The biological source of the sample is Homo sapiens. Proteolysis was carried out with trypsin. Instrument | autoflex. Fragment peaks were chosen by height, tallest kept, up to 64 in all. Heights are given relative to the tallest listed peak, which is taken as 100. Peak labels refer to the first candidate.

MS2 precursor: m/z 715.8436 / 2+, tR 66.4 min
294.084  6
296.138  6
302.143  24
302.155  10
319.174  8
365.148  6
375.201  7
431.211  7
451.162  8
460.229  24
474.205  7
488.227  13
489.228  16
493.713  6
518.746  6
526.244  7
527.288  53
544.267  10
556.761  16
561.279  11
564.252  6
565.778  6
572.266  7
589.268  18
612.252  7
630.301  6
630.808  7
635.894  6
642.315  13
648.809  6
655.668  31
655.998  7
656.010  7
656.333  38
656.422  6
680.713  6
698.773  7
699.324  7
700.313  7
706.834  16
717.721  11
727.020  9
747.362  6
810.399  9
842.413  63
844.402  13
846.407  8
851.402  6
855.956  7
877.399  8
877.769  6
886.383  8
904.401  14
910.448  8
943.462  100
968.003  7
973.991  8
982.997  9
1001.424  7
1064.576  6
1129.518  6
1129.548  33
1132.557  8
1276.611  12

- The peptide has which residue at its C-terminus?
  It is arginine (R).

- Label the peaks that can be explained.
  b3 302.155 | b4 488.227 | y5 527.288 | y9-NH3²⁺ 556.761 | a5 561.279 | b5 589.268 | y10-NH3²⁺ 630.301 | y10-NH3²⁺ M+1 630.808 | y6 656.333 | precursor-H2O²⁺ 706.834 | y7 842.413 | b7-H2O 886.383 | b7 904.401 | y8 943.462 | y9 1129.548 | y10 1276.611

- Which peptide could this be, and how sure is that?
  GPFWTWEPSAPR (99%)

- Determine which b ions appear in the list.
  b3, b4, b5 and b7.